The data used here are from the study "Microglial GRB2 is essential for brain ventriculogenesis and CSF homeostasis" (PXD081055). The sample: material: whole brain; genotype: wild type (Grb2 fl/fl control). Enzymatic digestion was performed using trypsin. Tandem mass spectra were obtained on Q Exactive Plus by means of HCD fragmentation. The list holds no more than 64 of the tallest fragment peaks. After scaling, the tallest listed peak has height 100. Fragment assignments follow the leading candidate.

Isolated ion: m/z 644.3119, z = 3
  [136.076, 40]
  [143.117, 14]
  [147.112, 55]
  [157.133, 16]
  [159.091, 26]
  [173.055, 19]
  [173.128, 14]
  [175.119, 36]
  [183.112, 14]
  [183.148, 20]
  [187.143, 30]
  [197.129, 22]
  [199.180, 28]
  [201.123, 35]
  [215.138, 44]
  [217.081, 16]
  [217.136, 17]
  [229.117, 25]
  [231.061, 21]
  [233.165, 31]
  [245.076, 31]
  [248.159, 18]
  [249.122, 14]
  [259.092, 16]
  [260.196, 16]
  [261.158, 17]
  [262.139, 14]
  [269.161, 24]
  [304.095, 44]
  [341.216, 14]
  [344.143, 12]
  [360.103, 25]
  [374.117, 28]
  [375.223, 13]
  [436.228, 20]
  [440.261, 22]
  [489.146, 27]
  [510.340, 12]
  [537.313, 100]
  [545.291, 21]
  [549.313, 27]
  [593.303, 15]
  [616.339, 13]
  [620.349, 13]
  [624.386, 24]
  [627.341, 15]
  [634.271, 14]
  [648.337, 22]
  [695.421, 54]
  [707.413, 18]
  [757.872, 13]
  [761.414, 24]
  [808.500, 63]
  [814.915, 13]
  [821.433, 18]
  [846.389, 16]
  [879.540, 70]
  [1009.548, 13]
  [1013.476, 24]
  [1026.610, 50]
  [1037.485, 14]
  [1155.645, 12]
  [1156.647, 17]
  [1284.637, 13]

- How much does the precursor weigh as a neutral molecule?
  That works out to 1929.914 Da: (m/z − 1.00728) × 3.

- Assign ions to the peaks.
  * 147.112 = y1
* 260.196 = y2
* 187.143 = y3++
* 510.340 = y4
* 624.386 = y5
* 695.421 = y6
* 808.500 = y7
* 879.540 = y8
* 1026.610 = y9
* 1155.645 = y10
* 757.872 = y13++
* 173.055 = b2
* 304.095 = b3
* 344.143 = int(LDD)
* 360.103 = int(DDE)
* 374.117 = int(DEE)
* 436.228 = int(LANH)
* 489.146 = int(DDEE)
* 1156.647 = y10 iso1

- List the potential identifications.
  {"DGMLDDEEFALANHLIK": 0.99}

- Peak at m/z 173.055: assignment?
  Peak m/z 173.055 -> b2: the first 2 residues (DG), charge 1+.

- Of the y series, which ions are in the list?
  y1, y2, y3, y4, y5, y6, y7, y8, y9, y10 and y13.

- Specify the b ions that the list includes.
  b2 and b3.